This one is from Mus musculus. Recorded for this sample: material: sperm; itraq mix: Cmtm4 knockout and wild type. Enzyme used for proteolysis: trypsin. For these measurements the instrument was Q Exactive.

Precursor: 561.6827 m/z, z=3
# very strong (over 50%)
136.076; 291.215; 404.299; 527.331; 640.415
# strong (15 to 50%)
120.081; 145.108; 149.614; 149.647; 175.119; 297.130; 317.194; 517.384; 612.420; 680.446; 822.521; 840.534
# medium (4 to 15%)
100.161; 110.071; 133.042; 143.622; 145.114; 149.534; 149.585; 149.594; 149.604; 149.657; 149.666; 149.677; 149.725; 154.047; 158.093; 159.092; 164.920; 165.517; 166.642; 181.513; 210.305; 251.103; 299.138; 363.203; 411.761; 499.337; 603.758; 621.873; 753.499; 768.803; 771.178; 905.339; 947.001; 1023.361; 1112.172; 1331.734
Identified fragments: 136.076 is imm(Y), 145.108 is whole tag, 251.103 is int(SY), 291.215 is y1+, 317.194 is b2+, 404.299 is y2+, 499.337 is a4+, 517.384 is y3+, 527.331 is b4+, 612.420 is a5+, 640.415 is b5+, 680.446 is y4+, 753.499 is b6+, 822.521 is b7-H2O+, 840.534 is b7+
Assignment: (itraq4)-TAPLLLSYYLIK(itraq4) [99%]
Modified residues: an iTRAQ 4-plex tag on the N-terminus and an iTRAQ 4-plex tag on K12
Calculated mass: 1682.0262 Da
Explained intensity: 58%
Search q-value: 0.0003
Observed mass: 1682.026 Da
Order not fixed by the main ion series: T1-A2, P3-L4